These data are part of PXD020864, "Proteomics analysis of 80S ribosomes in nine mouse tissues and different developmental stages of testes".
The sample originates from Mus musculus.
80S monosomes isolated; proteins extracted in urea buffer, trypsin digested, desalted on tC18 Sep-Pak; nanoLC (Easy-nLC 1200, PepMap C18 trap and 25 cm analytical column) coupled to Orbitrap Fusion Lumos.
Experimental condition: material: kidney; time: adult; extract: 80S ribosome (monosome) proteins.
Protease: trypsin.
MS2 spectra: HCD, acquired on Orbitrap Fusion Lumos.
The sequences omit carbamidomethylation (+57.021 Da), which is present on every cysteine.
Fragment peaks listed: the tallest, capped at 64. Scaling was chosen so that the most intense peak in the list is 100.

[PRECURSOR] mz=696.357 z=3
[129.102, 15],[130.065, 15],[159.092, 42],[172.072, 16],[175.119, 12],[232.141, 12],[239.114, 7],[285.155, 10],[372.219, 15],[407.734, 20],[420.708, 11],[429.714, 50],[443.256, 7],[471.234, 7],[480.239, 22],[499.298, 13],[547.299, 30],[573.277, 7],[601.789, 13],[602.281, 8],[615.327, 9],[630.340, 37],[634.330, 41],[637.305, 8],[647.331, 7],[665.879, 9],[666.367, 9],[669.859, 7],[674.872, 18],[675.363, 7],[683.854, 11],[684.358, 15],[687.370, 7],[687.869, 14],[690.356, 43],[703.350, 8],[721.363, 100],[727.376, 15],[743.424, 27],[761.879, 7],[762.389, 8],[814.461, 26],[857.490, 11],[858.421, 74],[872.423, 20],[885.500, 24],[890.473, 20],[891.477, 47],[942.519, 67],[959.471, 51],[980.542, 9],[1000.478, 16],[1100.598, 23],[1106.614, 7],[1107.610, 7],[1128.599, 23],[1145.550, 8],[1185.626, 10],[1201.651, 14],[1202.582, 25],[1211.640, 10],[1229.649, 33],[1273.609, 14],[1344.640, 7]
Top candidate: RAATVMLAAGWTHSSPAGFR
Assignment confidence: 99%
Other candidates: n/a
Modified residues: none | Elemental formula: C92H143N29O25S | Calculated mass: 2086.0531 Da | Share of listed intensity explained: 76% | Bonds covered: 12 of 19 | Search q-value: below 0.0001 | Organism: Mus musculus | Measured neutral mass: 2086.049 Da | Stretches of unproven order: R1-V5, P16-F19
Explained peaks:
175.119 y1
547.299 y5
634.330 y6
721.363 y7
858.421 y8
429.714 y8^2
959.471 y9
480.239 y9^2
1145.550 y10
573.277 y10^2
1202.582 y11
601.789 y11^2
1273.609 y12
637.305 y12^2
1344.640 y13
499.298 b5
630.340 b6
743.424 b7
372.219 b7^2
814.461 b8
407.734 b8^2
885.500 b9
443.256 b9^2
942.519 b10
1128.599 b11
1229.649 b12
615.327 b12^2
683.854 b13^2
727.376 b14^2
703.350 y7-H2O
420.708 y8-H2O^2
471.234 y9-H2O^2
1211.640 b12-H2O
761.879 b15-H2O^2
1100.598 a11
1201.651 a12
690.356 p-H2O^3
239.114 int(TH)
159.092 immonium W
684.358 b13^2 iso1